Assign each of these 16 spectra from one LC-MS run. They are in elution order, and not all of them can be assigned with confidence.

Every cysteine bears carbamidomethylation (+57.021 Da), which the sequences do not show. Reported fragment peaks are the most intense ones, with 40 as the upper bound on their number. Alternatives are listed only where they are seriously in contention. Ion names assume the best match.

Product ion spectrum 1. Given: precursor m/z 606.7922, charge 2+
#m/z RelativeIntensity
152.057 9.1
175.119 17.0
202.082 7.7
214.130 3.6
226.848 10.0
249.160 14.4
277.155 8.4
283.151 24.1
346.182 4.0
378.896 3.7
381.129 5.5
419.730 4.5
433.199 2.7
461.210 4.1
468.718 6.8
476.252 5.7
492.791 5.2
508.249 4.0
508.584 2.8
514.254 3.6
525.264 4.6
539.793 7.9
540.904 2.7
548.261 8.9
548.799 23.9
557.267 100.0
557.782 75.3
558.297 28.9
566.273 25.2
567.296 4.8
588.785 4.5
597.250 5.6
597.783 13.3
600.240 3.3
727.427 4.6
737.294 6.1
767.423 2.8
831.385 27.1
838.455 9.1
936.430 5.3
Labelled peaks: -
Candidate: not identified

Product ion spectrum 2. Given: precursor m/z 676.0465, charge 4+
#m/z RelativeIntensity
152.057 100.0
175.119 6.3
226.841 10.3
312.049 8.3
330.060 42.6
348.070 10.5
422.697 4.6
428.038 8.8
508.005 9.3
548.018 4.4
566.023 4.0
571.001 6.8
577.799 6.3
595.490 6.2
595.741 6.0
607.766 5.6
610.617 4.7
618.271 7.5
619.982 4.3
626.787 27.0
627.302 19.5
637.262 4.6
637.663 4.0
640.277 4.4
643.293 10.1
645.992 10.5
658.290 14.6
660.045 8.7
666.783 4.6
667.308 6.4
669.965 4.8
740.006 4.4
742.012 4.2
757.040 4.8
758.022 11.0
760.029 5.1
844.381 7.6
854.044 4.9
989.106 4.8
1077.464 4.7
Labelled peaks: -
Candidate: not identified

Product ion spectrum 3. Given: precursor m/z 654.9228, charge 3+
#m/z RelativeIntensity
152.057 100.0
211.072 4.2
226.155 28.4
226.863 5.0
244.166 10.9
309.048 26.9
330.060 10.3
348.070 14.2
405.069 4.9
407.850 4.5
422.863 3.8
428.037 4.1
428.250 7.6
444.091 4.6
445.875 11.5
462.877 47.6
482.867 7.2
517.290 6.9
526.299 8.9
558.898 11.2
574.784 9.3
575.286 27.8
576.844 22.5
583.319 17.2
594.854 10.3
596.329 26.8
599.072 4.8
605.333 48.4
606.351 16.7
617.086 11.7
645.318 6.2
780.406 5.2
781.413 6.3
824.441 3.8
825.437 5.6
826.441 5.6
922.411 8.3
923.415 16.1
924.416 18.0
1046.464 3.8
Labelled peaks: -
Candidate: unknown

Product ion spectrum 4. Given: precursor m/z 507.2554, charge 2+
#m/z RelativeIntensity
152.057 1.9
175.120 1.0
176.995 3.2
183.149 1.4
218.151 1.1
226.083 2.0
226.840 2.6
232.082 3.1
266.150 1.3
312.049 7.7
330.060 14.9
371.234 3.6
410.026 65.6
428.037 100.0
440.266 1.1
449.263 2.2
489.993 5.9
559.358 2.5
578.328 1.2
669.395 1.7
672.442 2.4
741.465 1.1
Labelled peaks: [(175.120, "y1"), (578.328, "y4-H2O")]
Candidate: SSGWRHQR, uncertain

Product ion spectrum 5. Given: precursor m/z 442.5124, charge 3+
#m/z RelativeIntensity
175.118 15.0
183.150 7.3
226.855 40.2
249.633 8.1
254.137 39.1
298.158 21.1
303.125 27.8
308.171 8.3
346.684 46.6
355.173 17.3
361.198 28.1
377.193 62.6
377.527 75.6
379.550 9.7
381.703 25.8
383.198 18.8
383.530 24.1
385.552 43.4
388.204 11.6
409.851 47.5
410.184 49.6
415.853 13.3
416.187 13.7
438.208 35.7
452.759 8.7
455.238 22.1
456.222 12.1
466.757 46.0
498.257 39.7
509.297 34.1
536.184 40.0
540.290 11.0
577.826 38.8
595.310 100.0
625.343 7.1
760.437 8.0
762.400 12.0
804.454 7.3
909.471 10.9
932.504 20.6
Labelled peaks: -
Candidate: none found

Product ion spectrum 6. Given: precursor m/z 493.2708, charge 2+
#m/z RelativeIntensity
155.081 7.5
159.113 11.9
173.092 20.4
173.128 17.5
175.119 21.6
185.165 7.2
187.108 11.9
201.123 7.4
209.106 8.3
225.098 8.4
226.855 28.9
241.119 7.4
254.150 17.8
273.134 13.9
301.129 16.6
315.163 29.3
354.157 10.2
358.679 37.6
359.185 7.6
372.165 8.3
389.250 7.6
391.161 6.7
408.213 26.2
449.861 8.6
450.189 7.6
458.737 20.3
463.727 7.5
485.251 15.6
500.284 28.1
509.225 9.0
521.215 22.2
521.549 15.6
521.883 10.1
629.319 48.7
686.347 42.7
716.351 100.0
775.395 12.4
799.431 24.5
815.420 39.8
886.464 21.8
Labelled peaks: -
Candidate: unknown

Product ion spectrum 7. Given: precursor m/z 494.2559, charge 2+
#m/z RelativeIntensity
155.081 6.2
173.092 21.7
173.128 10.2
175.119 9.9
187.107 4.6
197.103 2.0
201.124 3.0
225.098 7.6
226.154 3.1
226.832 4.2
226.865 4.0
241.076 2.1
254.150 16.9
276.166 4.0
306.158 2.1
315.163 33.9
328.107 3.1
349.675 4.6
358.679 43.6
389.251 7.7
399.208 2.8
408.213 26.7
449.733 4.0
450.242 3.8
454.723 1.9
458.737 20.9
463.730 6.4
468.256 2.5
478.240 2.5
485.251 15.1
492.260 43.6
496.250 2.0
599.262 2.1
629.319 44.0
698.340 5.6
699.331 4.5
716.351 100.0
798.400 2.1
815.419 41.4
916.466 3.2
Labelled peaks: -
Candidate: unknown

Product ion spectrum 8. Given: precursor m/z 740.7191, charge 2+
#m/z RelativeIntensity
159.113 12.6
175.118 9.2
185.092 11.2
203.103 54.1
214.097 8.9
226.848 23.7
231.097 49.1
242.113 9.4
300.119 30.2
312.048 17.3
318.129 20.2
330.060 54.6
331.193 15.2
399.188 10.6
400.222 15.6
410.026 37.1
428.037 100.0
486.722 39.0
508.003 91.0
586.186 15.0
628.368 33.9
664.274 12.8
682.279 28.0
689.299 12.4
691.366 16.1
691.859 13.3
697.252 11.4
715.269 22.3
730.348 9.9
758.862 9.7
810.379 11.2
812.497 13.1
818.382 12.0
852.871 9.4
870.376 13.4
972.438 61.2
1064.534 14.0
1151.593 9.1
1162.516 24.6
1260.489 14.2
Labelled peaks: -
Candidate: unidentified

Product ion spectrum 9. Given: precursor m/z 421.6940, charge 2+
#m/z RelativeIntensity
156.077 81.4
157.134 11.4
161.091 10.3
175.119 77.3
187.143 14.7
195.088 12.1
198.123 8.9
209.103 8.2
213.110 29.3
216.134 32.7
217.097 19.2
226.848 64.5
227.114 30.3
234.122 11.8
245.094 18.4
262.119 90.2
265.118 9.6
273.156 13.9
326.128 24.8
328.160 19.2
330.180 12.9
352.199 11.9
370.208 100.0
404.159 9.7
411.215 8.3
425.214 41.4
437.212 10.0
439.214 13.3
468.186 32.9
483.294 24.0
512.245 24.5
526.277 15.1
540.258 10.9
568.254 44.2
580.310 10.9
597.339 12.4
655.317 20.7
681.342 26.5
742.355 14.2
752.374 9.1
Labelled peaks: [(468.186, "y4"), (262.119, "b2"), (216.134, "y2-H3PO4"), (273.156, "y3-H3PO4"), (370.208, "y4-H3PO4"), (483.294, "y5-H3PO4"), (597.339, "y6-H3PO4"), (245.094, "b2-NH3"), (512.245, "b5-NH3"), (234.122, "a2")]
Candidate: FNIPGS(+79.97)K, secure
Mass error: -0.1 ppm; Order taken from the database: F1-N2, P4-K7

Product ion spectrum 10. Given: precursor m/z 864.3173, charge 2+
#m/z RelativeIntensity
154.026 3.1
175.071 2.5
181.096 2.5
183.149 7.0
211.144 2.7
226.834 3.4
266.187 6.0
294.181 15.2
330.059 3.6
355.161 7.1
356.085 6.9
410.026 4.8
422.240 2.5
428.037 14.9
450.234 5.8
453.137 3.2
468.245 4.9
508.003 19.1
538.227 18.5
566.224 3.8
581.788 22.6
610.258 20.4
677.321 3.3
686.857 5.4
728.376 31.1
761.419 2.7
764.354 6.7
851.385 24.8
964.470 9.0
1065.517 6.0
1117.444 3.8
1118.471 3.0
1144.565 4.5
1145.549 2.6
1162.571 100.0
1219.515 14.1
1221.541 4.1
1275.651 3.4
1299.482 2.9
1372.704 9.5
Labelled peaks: -
Candidate: no peptide assigned

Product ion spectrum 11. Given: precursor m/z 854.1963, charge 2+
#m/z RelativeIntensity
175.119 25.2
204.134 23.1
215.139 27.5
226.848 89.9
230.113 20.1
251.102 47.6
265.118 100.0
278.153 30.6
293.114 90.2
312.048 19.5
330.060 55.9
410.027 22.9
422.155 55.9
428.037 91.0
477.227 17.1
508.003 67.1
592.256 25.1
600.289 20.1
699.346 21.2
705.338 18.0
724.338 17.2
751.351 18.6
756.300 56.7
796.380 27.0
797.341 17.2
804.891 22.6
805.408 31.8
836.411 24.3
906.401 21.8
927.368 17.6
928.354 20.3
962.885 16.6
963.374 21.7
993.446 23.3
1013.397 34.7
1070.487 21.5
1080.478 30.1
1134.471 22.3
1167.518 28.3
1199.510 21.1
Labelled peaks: -
Candidate: no reliable match

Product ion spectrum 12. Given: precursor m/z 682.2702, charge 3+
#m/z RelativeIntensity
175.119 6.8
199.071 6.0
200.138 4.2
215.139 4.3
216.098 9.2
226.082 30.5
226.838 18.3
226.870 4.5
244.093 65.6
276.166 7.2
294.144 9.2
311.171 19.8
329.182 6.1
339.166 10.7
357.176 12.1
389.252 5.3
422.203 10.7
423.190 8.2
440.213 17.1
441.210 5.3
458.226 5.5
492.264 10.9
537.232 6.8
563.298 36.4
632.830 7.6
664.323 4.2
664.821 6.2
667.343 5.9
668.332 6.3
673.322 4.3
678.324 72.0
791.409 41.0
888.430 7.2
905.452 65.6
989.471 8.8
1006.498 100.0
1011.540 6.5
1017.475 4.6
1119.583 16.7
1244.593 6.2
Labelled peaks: -
Candidate: no reliable match

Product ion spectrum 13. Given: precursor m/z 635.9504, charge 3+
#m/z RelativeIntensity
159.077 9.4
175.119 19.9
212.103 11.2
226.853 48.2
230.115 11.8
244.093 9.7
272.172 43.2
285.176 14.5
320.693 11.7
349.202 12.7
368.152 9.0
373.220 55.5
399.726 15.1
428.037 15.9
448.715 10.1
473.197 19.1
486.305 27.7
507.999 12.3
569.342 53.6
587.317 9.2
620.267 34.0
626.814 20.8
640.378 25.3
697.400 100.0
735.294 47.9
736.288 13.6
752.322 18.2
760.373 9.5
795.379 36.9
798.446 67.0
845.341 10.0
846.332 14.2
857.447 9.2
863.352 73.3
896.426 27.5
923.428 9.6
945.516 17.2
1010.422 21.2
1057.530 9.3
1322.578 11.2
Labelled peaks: [(175.119, "y1"), (272.172, "y2"), (373.220, "y3"), (486.305, "y4"), (795.379, "y7"), (896.426, "y8"), (448.715, "y8^2"), (473.197, "b5"), (620.267, "b6"), (735.294, "b7"), (368.152, "b7^2"), (863.352, "b8"), (1010.422, "b9"), (569.342, "y5-H3PO4"), (285.176, "y5-H3PO4^2"), (640.378, "y6-H3PO4"), (320.693, "y6-H3PO4^2"), (697.400, "y7-H3PO4"), (349.202, "y7-H3PO4^2"), (798.446, "y8-H3PO4"), (399.726, "y8-H3PO4^2"), (945.516, "y9-H3PO4"), (845.341, "b8-H2O"), (846.332, "b8-NH3"), (159.077, "internal TG"), (212.103, "internal TGA-H2O"), (230.115, "internal TGA"), (244.093, "internal DQ")]
Candidate: KDGGDFDQFTGAT(+79.97)ITPR, secure
Mass error: -0.6 ppm; Order taken from the database: K1-D5, G11-T13

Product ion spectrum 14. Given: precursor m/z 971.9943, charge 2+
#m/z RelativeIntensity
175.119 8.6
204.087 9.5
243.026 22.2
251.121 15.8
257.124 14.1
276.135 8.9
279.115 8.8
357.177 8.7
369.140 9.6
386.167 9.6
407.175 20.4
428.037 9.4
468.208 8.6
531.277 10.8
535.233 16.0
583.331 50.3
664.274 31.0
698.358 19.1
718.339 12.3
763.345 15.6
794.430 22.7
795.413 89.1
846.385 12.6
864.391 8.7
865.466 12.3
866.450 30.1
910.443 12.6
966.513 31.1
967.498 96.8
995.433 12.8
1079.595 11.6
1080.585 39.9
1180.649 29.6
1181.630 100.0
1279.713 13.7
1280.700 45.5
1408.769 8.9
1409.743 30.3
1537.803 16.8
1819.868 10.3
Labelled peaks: -
Candidate: unidentified

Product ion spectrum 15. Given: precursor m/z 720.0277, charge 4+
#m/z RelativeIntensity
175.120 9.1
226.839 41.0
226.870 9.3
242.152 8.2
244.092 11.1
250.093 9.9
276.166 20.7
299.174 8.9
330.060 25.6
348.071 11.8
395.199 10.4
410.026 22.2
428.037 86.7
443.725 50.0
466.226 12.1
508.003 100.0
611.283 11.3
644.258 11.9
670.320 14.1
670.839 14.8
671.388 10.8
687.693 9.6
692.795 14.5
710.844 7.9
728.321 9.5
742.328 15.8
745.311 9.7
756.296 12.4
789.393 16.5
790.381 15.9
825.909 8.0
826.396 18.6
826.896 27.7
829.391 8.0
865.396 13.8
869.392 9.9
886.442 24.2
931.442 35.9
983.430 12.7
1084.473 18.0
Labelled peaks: -
Candidate: not identified

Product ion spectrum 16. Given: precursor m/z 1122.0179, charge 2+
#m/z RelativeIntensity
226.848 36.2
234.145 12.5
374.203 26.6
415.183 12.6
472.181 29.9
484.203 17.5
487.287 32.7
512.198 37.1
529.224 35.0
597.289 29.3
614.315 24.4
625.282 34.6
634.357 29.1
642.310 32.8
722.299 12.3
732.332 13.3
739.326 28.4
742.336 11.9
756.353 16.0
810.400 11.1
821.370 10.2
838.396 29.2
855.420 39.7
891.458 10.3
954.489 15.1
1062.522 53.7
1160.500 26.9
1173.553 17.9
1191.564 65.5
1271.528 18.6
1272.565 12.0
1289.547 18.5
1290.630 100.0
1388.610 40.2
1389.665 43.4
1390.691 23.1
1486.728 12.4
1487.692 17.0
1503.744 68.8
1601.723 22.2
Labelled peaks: [(234.145, "y2"), (472.181, "y4"), (732.332, "y6"), (1160.500, "y10"), (1289.547, "y11"), (1388.610, "y12"), (1487.692, "y13"), (1601.723, "y14"), (415.183, "b4"), (529.224, "b5"), (642.310, "b6"), (756.353, "b7"), (855.420, "b8"), (954.489, "b9"), (374.203, "y4-H3PO4"), (487.287, "y5-H3PO4"), (634.357, "y6-H3PO4"), (891.458, "y8-H3PO4"), (1062.522, "y10-H3PO4"), (1191.564, "y11-H3PO4"), (1271.528, "y11-H2O"), (1290.630, "y12-H3PO4"), (1503.744, "y14-H3PO4"), (512.198, "b5-NH3"), (625.282, "b6-NH3"), (739.326, "b7-NH3"), (838.396, "b8-NH3"), (614.315, "a6")]
Candidate: LGEDNINVVEGNEQFIS(+79.97)ASK, probable; or LGEDNINVVEGNEQFISAS(+79.97)K, outside chance
Same sequence; the site is what is uncertain.
Mass error: +2.6 ppm; Order taken from the database: L1-D4, G11-Q14, F15-I16, S17-A18, S19-K20

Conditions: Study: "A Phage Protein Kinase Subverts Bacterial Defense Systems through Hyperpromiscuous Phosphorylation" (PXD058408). The analysed material came from Escherichia coli. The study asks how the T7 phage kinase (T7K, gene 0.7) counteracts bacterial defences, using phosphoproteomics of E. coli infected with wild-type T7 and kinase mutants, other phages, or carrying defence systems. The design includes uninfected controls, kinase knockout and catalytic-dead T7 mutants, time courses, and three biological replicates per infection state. Sample details: material: cells. Digestion: trypsin. Acquired with HCD fragmentation.